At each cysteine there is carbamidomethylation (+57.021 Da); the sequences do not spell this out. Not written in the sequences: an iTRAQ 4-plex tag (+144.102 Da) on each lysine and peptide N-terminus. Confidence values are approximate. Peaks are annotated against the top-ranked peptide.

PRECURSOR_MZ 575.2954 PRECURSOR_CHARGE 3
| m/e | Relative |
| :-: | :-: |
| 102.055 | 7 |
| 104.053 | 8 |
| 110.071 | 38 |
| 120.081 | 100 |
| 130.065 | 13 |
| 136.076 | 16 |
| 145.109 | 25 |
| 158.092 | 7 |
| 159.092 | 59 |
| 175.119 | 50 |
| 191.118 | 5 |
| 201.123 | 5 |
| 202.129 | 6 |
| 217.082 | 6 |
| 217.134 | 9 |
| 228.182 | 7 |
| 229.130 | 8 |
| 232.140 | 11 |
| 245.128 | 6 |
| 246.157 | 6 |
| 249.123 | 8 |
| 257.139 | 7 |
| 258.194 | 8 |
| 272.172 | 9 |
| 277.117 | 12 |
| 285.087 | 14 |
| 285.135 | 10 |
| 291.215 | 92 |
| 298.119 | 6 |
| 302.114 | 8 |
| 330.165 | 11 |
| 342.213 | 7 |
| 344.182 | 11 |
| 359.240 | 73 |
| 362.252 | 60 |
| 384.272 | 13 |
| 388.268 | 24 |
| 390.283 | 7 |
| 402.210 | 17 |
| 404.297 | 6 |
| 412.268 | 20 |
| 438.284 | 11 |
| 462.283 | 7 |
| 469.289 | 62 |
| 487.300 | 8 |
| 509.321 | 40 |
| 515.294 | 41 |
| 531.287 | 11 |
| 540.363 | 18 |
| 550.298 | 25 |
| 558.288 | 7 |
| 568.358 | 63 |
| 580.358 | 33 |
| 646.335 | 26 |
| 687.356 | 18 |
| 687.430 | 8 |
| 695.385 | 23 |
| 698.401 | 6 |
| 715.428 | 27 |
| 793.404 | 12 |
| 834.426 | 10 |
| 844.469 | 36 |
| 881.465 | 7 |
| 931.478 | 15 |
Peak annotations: y1 +R = 175.12, y4 +FLD = 550.30, y5 +H = 687.36, y5(2+) = 344.18, y6 +F = 834.43, y7 +P = 931.48, b2 +EQ = 402.21, b3 +L = 515.29, b4 +M = 646.34, b5 +F = 793.40, y1-17 = 158.09, a1 = 246.16, a3 = 487.30, immonium E = 102.06, immonium M = 104.05, immonium H = 110.07, immonium F = 120.08, whole tag = 145.11
Peptide: EQLMFPFHFLDR, probability 99%
Modifications: only the fixed ones; Calculated mass: 1722.8674 Da; Precursor error: -1.7 ppm; Bond coverage: 8 of 11; Protein: Small ribosomal subunit protein uS9m (Mrps9, Q9D7N3); Residues: 305-316; Observed mass: 1722.864 Da; Stretches of unproven order: E1-Q2, F9-D11

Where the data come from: The sample originates from Mus musculus. The sample: material: sperm; itraq mix: Cmtm4 knockout and wild type. Enzyme used for proteolysis: trypsin. The data come from Q Exactive.